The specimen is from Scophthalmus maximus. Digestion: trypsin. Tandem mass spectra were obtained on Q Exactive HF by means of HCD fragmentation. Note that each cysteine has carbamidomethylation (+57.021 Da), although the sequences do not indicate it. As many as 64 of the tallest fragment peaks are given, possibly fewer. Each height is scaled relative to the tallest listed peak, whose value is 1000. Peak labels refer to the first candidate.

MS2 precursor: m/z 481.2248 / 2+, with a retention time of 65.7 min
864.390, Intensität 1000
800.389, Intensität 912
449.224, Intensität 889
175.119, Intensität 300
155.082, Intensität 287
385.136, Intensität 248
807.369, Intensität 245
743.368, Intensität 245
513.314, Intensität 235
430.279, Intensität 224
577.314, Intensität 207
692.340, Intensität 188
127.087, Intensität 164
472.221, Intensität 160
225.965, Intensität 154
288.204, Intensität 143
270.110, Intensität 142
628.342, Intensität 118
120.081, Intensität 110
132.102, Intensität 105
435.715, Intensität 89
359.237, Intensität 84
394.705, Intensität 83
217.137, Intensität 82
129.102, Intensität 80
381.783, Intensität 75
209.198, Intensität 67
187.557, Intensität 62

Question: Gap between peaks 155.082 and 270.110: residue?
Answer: gap=115.028; residue=aspartate (D); residue mass=115.027

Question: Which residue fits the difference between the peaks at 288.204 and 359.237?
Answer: The step is 71.033; alanine (A) has residue mass 71.037 and matches it.

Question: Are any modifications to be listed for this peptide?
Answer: Yes, the peptide bears oxidation on M5.

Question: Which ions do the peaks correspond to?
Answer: 175.119 -> y1 | 288.204 -> y2 | 359.237 -> y3 | 430.279 -> y4 | 577.314 -> y5 | 692.340 -> y6 | 807.369 -> y7 | 864.390 -> y8 | 155.082 -> b2 | 270.110 -> b3 | 385.136 -> b4 | 513.314 -> y5-CH4SO | 628.342 -> y6-CH4SO | 743.368 -> y7-CH4SO | 800.389 -> y8-CH4SO | 127.087 -> a2 | 449.224 -> precursor-CH4SO++ | 472.221 -> precursor-H2O++

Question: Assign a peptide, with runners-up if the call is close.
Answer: PGDDM(ox)AALR
Reliability: secure, 99%
Other possibilities: none close

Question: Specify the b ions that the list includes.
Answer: b2, b3 and b4.

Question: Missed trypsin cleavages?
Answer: None were missed.

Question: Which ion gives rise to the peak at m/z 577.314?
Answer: m/z 577.314 is y5: the last 5 residues (MAALR), charge 1+.

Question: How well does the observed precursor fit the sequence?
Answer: Calculation gives m/z 481.2240, hence an error of +1.6 ppm.